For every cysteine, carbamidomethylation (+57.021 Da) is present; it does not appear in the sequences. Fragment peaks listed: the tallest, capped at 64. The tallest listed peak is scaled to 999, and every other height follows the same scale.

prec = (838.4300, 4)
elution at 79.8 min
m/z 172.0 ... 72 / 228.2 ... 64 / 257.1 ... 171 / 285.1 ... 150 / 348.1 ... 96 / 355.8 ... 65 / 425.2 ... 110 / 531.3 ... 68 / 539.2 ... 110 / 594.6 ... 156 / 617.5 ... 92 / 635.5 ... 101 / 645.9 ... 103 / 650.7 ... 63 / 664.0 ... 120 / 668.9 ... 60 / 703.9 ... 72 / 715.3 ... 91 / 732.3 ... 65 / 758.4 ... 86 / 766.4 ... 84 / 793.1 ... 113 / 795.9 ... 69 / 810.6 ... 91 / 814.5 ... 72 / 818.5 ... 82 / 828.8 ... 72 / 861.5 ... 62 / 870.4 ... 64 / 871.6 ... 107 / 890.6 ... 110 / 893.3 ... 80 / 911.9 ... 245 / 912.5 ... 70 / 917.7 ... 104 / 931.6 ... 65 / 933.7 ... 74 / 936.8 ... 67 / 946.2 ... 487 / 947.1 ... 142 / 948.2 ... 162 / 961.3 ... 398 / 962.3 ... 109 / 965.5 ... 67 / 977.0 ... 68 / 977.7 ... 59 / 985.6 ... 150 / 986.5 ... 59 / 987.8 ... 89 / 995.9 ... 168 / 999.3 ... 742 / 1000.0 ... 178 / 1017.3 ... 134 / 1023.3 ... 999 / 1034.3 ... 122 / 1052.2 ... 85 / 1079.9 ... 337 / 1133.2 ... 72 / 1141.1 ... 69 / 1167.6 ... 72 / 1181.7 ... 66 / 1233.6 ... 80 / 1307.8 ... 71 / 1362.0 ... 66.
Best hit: (+43.01)-AGLADFETERDLVGGAAIDVHGKPLADETLAR
Probability: 35%
Competing matches: none of these (confidence 65%)
Precursor neutral mass: 3349.691 Da
Peak labels:
m/z 172.0 ... 72 <b2> / 228.2 ... 64 <y2-H2O> / 257.1 ... 171 <a3> / 285.1 ... 150 <b3> / 348.1 ... 96 <none> / 355.8 ... 65 <none> / 425.2 ... 110 <none> / 531.3 ... 68 <none> / 539.2 ... 110 <none> / 594.6 ... 156 <none> / 617.5 ... 92 <none> / 635.5 ... 101 <none> / 645.9 ... 103 <none> / 650.7 ... 63 <none> / 664.0 ... 120 <none> / 668.9 ... 60 <none> / 703.9 ... 72 <y13^2> / 715.3 ... 91 <none> / 732.3 ... 65 <none> / 758.4 ... 86 <y7-NH3> / 766.4 ... 84 <none> / 793.1 ... 113 <none> / 795.9 ... 69 <none> / 810.6 ... 91 <none> / 814.5 ... 72 <b16-H2O^2> / 818.5 ... 82 <none> / 828.8 ... 72 <none> / 861.5 ... 62 <none> / 870.4 ... 64 <y8-H2O> / 871.6 ... 107 <none> / 890.6 ... 110 <none> / 893.3 ... 80 <none> / 911.9 ... 245 <y26^3> / 912.5 ... 70 <none> / 917.7 ... 104 <y18^2> / 931.6 ... 65 <none> / 933.7 ... 74 <none> / 936.8 ... 67 <none> / 946.2 ... 487 <y19^2> / 947.1 ... 142 <none> / 948.2 ... 162 <none> / 961.3 ... 398 <y27^3> / 962.3 ... 109 <none> / 965.5 ... 67 <none> / 977.0 ... 68 <none> / 977.7 ... 59 <none> / 985.6 ... 150 <y9> / 986.5 ... 59 <y9 13C> / 987.8 ... 89 <none> / 995.9 ... 168 <y20^2> / 999.3 ... 742 <y28^3> / 1000.0 ... 178 <none> / 1017.3 ... 134 <none> / 1023.3 ... 999 <none> / 1034.3 ... 122 <none> / 1052.2 ... 85 <y21^2> / 1079.9 ... 337 <y31^3> / 1133.2 ... 72 <none> / 1141.1 ... 69 <none> / 1167.6 ... 72 <none> / 1181.7 ... 66 <none> / 1233.6 ... 80 <none> / 1307.8 ... 71 <y12> / 1362.0 ... 66 <none>.

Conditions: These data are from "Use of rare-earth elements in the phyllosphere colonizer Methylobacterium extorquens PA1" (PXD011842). The sample was taken from Methylorubrum extorquens PA1. Sample details: strain: PA1; material: bacterial cells. Peptides were produced with trypsin as the protease. Instrument: Orbitrap Fusion; fragmentation: HCD. Fragments were measured at unit resolution, so match them within 0.5 m/z.